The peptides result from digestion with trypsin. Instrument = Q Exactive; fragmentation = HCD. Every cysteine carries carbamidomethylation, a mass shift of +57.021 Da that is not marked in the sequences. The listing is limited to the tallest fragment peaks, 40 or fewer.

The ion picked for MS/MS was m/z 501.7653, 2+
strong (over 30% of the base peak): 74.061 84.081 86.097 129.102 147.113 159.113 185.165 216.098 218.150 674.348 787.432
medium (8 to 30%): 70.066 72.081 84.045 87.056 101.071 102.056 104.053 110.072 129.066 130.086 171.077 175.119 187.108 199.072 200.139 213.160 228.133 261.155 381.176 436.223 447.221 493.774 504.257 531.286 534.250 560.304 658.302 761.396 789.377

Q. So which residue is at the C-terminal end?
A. Lysine (K).

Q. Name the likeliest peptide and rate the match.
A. TNLNLNDAK
ID confidence: confident

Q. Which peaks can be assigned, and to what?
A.
| m/z | ion |
|---|---|
| 216.098 | b2+ |
| 86.097 | immonium L/I |
| 129.102 | y1-H2O+ |
| 84.081 | immonium K-NH3 |
| 147.113 | y1+ |
| 674.348 | y6+ |
| 74.061 | a1+ |
| 787.432 | y7+ |
| 218.150 | y2+ |
| 560.304 | y5+ |
| 447.221 | y4+ |
| 130.086 | y1-NH3+ |
| 228.133 | int. NL |
| 200.139 | y2-H2O+ |
| 199.072 | b2-NH3+ |
| 87.056 | immonium N |

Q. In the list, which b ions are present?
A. b2.

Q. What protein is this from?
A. Proteasome subunit beta (PSYICH_LOCUS11478, A0A9P0GIV4), residues 196 to 204.

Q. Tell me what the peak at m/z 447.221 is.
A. Peak at m/z 447.221, assigned y4+: the last 4 residues (NDAK), charge 1+.